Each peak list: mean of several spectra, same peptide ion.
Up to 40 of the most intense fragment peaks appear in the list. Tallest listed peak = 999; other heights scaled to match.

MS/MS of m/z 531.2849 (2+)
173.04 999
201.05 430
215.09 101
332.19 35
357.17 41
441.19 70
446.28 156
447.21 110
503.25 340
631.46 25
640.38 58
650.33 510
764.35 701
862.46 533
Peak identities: y5+ at 503.25, y6+ +F at 650.33, y7+ +N at 764.35, b2+ +AE at 201.05, a2+ at 173.04
Proposed sequence: AEPNFSVLGK
Posterior probability: 0.90
Formula: C48H76N12O15 | Theoretical neutral mass: 1060.5553 Da | Explained intensity: 73% | Order taken from the database: A1-E2, S6-K10

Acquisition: The origin of the sample is Zea mays. Spectra were acquired by HCD fragmentation. Fragments were measured at unit resolution, so match them within 0.5 m/z.